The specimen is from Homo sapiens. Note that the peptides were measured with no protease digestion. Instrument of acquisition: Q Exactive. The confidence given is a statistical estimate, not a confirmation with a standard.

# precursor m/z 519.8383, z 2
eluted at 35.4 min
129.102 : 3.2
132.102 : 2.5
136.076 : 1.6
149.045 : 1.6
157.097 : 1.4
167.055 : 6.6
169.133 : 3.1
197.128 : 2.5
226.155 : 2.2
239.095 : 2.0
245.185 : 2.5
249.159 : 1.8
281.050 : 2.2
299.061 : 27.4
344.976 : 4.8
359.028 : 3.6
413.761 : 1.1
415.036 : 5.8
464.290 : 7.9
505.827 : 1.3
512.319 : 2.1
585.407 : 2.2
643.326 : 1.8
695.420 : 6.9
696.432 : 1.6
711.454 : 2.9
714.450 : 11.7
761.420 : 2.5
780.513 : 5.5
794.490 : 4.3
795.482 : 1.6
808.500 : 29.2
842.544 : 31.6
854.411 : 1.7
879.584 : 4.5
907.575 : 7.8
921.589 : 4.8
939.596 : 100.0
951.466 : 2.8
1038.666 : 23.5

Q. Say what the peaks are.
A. y1 = 132.102, y2 = 245.185, y5 = 585.407, y6 = 714.450, y7 = 842.544, y8 = 939.596, b2 = 197.128, b7 = 794.490, b8 = 907.575, y6-H2O = 696.432, y8-H2O = 921.589, a2 = 169.133, parent = 1038.666, PK internal = 226.155, PKERLA internal = 695.420

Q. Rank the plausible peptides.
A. VPKERLALL
Probability: 99%

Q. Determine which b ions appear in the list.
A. b2, b7 and b8.

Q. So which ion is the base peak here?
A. m/z 939.596 represents y8, namely the last 8 residues (PKERLALL), charge 1+.

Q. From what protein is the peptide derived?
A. Midnolin (MIDN, Q504T8), residues 66 to 74.